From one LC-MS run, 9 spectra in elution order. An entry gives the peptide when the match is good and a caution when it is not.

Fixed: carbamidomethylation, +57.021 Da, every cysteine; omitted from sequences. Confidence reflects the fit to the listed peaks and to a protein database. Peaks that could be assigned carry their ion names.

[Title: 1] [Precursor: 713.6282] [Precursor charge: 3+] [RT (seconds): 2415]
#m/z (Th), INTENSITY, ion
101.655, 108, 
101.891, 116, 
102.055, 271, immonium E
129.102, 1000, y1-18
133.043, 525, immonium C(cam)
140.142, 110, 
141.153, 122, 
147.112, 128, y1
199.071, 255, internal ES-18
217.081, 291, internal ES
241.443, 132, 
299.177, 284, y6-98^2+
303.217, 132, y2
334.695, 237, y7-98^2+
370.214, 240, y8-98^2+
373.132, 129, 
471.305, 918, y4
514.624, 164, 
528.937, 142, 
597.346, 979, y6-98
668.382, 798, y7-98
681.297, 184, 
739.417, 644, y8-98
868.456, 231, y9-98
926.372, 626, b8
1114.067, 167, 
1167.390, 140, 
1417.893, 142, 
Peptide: KSYESSEDCSEAAGS(+79.97)PARK, highly likely, 90%
Formula: C82H132N25O38PS
Share of listed intensity explained: 82%
Bonds covered: 4 of 18
Taxon: Homo sapiens

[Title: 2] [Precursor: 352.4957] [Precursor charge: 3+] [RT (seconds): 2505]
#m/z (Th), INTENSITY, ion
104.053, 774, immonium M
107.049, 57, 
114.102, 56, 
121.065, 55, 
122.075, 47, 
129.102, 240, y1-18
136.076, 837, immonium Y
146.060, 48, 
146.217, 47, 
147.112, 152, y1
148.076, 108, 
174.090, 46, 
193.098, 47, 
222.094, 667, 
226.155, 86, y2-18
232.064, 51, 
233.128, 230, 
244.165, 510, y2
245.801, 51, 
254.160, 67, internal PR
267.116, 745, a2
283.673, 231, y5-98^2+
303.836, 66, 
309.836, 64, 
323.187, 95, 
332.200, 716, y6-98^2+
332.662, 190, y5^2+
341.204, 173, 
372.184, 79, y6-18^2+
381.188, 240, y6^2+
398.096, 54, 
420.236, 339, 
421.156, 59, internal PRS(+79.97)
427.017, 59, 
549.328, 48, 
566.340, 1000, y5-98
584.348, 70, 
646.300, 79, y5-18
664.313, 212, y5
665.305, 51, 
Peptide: MYPPRS(+79.97)PK, highly likely, 95%
Formula: C44H71N12O14PS
Share of listed intensity explained: 71%
Bonds covered: 4 of 7
Taxon: Homo sapiens

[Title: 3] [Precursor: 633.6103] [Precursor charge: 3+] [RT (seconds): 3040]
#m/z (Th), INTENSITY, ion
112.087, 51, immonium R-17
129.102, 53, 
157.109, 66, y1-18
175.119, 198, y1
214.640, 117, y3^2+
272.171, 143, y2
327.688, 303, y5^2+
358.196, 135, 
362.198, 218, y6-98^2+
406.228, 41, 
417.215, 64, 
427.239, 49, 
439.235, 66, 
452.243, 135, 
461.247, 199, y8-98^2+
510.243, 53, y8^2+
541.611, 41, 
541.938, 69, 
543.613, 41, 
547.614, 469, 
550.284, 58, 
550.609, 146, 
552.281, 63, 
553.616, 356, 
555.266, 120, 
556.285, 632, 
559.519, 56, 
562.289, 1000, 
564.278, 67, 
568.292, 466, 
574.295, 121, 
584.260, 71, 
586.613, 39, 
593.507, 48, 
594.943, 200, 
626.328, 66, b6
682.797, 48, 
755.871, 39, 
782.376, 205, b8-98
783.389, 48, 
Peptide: RPAEATSS(+79.97)PTS(+79.97)PERPR, more likely than not, 80% or RPAEATS(+79.97)SPTS(+79.97)PERPR, less likely, 5%
The fragments leave the site open.
Taxon: Homo sapiens

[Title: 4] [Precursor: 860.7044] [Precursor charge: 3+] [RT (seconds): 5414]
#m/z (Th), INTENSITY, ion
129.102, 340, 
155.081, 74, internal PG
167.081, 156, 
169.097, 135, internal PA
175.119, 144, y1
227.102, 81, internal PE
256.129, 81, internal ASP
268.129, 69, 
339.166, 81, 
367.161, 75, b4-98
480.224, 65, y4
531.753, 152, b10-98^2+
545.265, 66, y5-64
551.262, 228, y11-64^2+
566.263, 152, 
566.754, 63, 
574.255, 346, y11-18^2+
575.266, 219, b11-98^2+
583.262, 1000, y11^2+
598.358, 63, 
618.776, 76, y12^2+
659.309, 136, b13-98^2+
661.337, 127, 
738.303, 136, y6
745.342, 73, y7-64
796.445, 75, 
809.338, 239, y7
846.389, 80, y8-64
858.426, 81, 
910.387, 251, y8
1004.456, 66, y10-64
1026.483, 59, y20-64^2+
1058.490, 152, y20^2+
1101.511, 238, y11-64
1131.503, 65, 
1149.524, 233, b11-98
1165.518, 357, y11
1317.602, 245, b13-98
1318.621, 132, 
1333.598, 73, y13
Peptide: AS(+79.97)PEPQRENASPAPGTTAEEAM(+15.99)SR, highly likely, 85%
Formula: C100H163N32O44PS
Share of listed intensity explained: 78%
Bonds covered: 9 of 23
Taxon: Homo sapiens

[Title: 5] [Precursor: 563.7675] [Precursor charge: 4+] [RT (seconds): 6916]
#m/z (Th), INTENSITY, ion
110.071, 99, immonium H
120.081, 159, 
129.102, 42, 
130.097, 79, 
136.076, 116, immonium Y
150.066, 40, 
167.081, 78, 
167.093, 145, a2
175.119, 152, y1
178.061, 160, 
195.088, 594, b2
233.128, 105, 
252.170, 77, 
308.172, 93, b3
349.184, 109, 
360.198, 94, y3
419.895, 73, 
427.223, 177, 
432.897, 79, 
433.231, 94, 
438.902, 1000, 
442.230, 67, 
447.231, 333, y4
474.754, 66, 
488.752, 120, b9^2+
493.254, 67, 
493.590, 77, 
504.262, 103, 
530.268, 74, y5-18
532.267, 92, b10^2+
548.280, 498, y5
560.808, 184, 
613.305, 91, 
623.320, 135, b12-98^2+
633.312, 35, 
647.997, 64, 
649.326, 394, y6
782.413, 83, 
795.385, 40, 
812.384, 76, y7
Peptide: GHLSRPEAQSLS(+79.97)PYTTSANR, highly likely, 95%
Formula: C91H147N30O35P
Share of listed intensity explained: 49%
Bonds covered: 10 of 19
Taxon: Homo sapiens

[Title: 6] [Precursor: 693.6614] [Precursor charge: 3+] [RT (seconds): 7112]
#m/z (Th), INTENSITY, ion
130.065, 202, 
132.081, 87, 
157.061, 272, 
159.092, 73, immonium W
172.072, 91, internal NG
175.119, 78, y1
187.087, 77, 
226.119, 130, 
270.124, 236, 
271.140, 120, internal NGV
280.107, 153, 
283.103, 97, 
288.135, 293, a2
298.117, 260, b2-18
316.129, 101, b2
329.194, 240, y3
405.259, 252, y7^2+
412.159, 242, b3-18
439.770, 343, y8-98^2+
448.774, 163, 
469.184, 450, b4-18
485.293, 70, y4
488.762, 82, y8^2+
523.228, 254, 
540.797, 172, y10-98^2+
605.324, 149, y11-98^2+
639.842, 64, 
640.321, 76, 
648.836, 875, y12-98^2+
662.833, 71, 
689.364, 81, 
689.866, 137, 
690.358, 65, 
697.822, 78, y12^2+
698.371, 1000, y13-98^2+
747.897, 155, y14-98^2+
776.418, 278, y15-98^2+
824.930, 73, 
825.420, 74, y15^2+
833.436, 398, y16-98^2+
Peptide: EWNGVVSESDS(+79.97)PVKRPGR, highly likely, 90% or EWNGVVSES(+79.97)DSPVKRPGR, less likely, 5%
The fragments leave the site open.
Formula: C85H136N27O32P
Share of listed intensity explained: 72%
Bonds covered: 8 of 17
Taxon: Homo sapiens

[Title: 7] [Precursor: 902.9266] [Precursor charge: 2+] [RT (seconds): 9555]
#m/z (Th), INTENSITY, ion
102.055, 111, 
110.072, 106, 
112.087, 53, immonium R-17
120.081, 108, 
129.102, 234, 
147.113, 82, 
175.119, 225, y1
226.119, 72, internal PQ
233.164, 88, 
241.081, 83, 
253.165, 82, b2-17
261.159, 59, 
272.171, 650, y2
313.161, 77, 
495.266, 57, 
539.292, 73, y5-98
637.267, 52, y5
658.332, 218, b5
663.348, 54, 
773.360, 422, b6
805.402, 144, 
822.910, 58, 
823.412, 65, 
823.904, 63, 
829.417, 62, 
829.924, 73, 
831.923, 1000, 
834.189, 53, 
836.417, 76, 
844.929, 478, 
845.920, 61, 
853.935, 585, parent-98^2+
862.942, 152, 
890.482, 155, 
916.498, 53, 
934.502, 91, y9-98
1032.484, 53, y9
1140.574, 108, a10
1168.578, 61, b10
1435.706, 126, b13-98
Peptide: LRLCDDGPQLPTS(+79.97)PR, highly likely, 90%
Formula: C72H122N23O27PS
Share of listed intensity explained: 45%
Bonds covered: 5 of 14
Taxon: Homo sapiens

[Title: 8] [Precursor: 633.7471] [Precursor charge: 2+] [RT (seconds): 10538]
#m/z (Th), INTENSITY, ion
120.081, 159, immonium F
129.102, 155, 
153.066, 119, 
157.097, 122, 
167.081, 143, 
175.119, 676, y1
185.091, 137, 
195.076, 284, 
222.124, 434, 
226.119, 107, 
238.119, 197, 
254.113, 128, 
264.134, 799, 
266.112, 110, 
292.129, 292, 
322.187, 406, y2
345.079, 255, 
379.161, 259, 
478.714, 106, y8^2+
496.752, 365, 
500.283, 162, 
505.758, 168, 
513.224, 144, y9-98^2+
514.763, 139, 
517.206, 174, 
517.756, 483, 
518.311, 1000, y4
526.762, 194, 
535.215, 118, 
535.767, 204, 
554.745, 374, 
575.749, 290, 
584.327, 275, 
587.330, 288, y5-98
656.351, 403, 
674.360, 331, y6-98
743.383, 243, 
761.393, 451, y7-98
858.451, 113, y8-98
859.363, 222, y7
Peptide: (+42.01)-TS(+79.97)PSSS(+79.97)PVFR, highly likely, 95%
Formula: C48H77N13O23P2
Share of listed intensity explained: 35%
Bonds covered: 5 of 9
Taxon: Homo sapiens

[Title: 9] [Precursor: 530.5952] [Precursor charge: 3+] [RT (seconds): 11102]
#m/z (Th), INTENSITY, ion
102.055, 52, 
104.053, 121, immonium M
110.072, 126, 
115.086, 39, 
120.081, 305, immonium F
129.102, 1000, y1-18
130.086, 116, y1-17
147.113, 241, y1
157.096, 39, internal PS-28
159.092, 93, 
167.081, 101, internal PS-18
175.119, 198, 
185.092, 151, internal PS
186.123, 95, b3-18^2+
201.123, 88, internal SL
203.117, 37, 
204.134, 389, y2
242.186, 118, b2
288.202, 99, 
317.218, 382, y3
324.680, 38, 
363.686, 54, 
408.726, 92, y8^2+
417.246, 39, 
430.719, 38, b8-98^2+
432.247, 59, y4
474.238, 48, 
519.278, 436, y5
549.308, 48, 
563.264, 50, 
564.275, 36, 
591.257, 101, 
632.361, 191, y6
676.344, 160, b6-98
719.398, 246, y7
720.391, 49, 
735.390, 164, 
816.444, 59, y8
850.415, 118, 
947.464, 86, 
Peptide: LKFMSS(+79.97)PSLSDLGK, about even, 55% or LKFMS(+79.97)SPSLSDLGK, about even, 40%
The fragments leave the site open.
Taxon: Homo sapiens

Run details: The origin of the sample is Homo sapiens. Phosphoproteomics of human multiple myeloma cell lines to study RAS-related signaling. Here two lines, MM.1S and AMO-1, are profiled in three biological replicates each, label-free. Experimental condition: health: multiple myeloma; strain: AMO-1; extract: phosphopeptide enrichment (Fe3+-IMAC). The digestion used trypsin. Instrument: Q Exactive Plus (fragmentation by HCD).